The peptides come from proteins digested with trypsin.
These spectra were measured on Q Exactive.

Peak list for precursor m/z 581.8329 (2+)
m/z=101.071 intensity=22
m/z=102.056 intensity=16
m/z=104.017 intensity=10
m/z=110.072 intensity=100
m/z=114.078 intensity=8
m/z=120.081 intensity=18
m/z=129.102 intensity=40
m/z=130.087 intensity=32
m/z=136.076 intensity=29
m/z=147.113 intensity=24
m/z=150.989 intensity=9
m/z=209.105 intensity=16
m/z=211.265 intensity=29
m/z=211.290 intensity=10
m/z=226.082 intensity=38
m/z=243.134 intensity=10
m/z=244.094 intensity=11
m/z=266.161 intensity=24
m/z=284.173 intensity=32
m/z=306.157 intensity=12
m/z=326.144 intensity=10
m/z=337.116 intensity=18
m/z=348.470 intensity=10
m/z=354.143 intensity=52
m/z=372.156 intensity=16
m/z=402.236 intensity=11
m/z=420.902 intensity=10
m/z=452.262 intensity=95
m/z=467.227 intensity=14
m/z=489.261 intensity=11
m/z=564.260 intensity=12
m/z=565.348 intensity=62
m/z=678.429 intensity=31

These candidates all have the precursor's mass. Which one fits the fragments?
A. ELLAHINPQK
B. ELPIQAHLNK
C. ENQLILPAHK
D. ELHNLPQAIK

C (ENQLILPAHK). The b and y ion matches total 2 for A, 2 for B, 7 for C and 2 for D.

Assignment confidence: 0.99
Assignments: y1 (147.113), y2 (284.173), y4 (452.262), y5 (565.348), y6 (678.429), b2 (244.094), b3 (372.156), y1-H2O (129.102), y1-NH3 (130.087), y2-H2O (266.161), b2-H2O (226.082), b3-H2O (354.143), b4-H2O (467.227), a1 (102.056), internal-AH (209.105), internal-PAH (306.157), immonium Q (101.071), immonium H (110.072)